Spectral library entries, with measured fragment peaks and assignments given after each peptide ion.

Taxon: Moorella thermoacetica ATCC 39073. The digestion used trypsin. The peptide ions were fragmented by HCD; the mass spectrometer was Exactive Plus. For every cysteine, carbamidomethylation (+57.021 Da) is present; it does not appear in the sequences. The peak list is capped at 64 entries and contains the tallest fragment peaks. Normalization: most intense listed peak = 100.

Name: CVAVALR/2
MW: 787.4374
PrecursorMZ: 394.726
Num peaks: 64
55.055 3
56.050 4
58.817 3
69.071 4
70.066 23
72.082 38 V immonium
74.061 10
84.045 8
84.082 30
86.097 75 L/I immonium
88.040 4
101.072 5
102.055 6
110.072 16
111.117 4
112.087 7 R-NH3 immonium
115.087 4
116.071 3
120.081 34
129.102 25
130.087 7
133.043 21 a1+
136.076 42
141.102 11
143.118 7 int VA-CO
147.113 10
157.134 8 int AL-CO
158.093 7 y1-NH3+
161.038 5
169.097 8
171.113 6 int VA
173.128 4
175.119 41 y1+
183.113 3
185.129 4 int AL
187.090 7
197.129 3
199.180 4
201.124 19
207.113 8
214.101 7
215.085 18
215.140 3
232.112 100 a2+
233.165 10
242.150 6 int AVA
246.157 3
260.106 14 b2+
261.159 4
265.118 3
271.177 7 y2-NH3+
272.173 4
288.203 6 y2+
331.143 8 b3+
342.214 7 y3-NH3+
359.240 13 y3+
385.716 4
458.309 16 y4+
495.276 3
510.317 6
529.346 75 y5+
553.320 5
560.344 3
628.413 7 y6+
Reliability: confident

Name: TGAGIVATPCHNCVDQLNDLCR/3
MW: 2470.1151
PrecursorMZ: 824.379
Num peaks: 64
171.112 13 int GI
173.092 9 int AT
175.119 37 y1+
185.128 16
185.164 10
200.139 11
202.081 22
230.113 17 b3+
231.097 16
242.114 10
242.150 13 int QL
268.166 9
269.124 13 b4-H2O+
285.131 10
287.134 57 b4+
298.177 12
315.166 28
372.224 52 a5+
382.208 16 b5-H2O+
397.205 13
400.219 35 b5+
415.219 14
442.278 11
448.233 34 y3+
481.275 10 b6-H2O+
487.300 9
563.259 12 y4+
602.813 27
615.394 22
660.348 10
677.298 26 y5+
730.427 12
768.892 10
772.335 25 y12++
790.390 17 y6+
792.452 13
801.459 12
815.421 10
815.917 18
826.410 11
852.349 11 y13++
890.439 13
892.371 15 y14-NH3++
900.881 100 y14++
918.445 33 y7+
930.503 10
951.400 32 y15++
971.960 16
977.916 16 y16-H2O++
978.413 23 y16-NH3++
985.553 22
986.925 22 y16++
1001.529 12
1027.450 10 y17-H2O++
1033.470 30 y8+
1036.457 45 y17++
1049.548 24
1102.584 12
1132.536 17 y9+
1216.567 11
1292.570 22 y10+
1380.693 13
1406.618 31 y11+
1543.675 12 y12+
Reliability: confident

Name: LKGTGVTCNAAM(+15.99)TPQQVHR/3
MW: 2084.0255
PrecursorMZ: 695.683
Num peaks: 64
147.113 17
158.092 7 y1-NH3+
159.077 14 int GT
175.119 37 y1+
186.087 14 int NA
187.145 7
212.102 30
242.186 14 b2+
272.172 18
281.124 4
299.136 6
312.177 29 y2+
315.166 6 int GTGV
326.147 5
331.234 7
344.155 13
354.179 4 int PQQ
359.256 4
382.711 36 y6++
411.245 6 y3+
424.233 5 y7-H2O++
447.163 4 int TCNA
462.246 6
471.251 23
471.748 24
478.227 4
501.756 6 b10++
527.257 5
539.301 13 y4+
611.266 8
631.311 6
634.311 5
634.812 6 y11++
643.329 17
663.325 15
663.843 6
667.365 5 y5+
677.390 4
680.363 6
681.363 7
686.833 6
709.815 6
715.404 8
764.415 100 y6+
821.437 4
843.403 4 y15++
844.443 5
865.467 33 y7+
886.476 5
890.430 5 y17-CH4SO++
913.406 4
922.432 5 y17++
923.472 7
941.493 68
943.480 8
948.498 20 y8-CH4SO+
1002.498 6 b10+
1012.504 18 y8+
1013.520 10
1019.549 11
1020.539 4
1055.540 6 b11-H2O+
1073.547 13 b11+
1083.535 12 y9+
Reliability: confident

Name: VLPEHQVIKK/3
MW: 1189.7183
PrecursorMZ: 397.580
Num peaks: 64
84.045 15 E-H2O immonium
84.081 57 K-NH3 immonium
85.102 2
86.097 100 L/I immonium
97.347 4
98.985 4
101.071 7 Q immonium
102.055 11 E immonium
110.071 33 H immonium
111.117 17
112.087 4
113.071 2
115.087 4
120.080 3
124.039 7
127.087 2
129.066 2
129.102 87 y1-H2O+
130.086 20 y1-NH3+
136.075 13
141.065 4
141.102 3
145.122 4
147.112 28 y1+
155.081 4
157.133 3
158.092 2
173.128 3
175.118 17
181.083 2
183.113 3
185.128 3
185.164 66 a2+
199.107 13 int PE-CO
200.139 2
201.123 2
213.159 17 b2+
227.102 9 int PE
242.186 3 int IK
257.196 3 y2-H2O+
272.171 8
275.208 7 y2+
285.170 2
321.192 3
326.863 4 y8+++
336.163 2
355.202 2
364.161 4 int PEH
365.193 3 int HQV
376.741 11 y6++
381.186 2
382.955 7
405.150 2
431.231 3
432.257 2 y7-H2O++
434.227 2
446.253 3
478.277 3 int HQVI
489.789 24 y8++
492.220 9 int PEHQ
591.288 14 int PEHQV
704.370 8 b6+
752.474 8 y6+
881.516 3 y7+
Reliability: confident

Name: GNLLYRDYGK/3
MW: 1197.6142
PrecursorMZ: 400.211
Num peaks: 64
84.045 7
84.081 40 K-NH3 immonium
86.097 87 L/I immonium
101.071 3
102.055 4
110.072 13
112.087 4 R-NH3 immonium
114.092 100
115.087 3
120.081 67
127.050 19
129.102 45 y1-H2O+
130.086 17 y1-NH3+
136.076 26 Y immonium
143.118 4
147.113 24 y1+
155.045 15 b2-NH3+
158.092 3
172.072 26 b2+
173.128 4
175.119 20
183.113 8
185.164 3
186.124 6 y2-H2O+
187.107 3 y2-NH3+
187.144 4
196.144 4
197.129 6
199.181 10
200.140 5
204.134 16 y2+
218.150 4
240.134 30
244.165 9
249.160 9
262.051 4
267.149 21
272.171 4
295.144 4
303.144 5
305.182 5
319.667 3 y5++
320.171 5
338.183 4
343.209 11
353.218 14
367.197 20 y3+
383.203 6
390.744 5
406.229 9
435.198 14 int YRD
452.219 4
457.740 17 y7++
482.221 4 y4+
505.299 20
514.281 7 y8++
523.261 11
548.282 7 int LYRD
557.340 8
652.366 10
655.282 6
661.366 5
673.290 4
801.389 6 y6+
Reliability: confident

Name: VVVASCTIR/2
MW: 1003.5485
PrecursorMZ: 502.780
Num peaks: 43
70.066 3
70.277 2
70.703 1
72.081 81 V immonium
74.061 2 T immonium
78.591 1
78.596 2
84.045 1
84.081 3
86.097 7 L/I immonium
89.598 2
89.604 3
101.071 1
102.055 2
110.071 2
129.102 6
136.075 2
141.066 1 int AS-H2O
143.118 9 int VA-CO
145.097 2
159.076 2 int AS
171.113 8 int VA
171.149 100 a2+
173.093 1
175.119 12 y1+
199.130 1
199.144 65 b2+
253.190 2
270.181 2 int VVA
288.203 2 y2+
298.211 7 b3+
299.062 2
345.174 1 y6-H2O++
389.250 2 y3+
394.707 2 y7-H2O++
549.281 5 y4+
636.311 29 y5+
689.337 2 y6-H2O+
690.331 2
707.349 45 y6+
788.406 2 y7-H2O+
806.417 74 y7+
905.488 5 y8+
Reliability: confident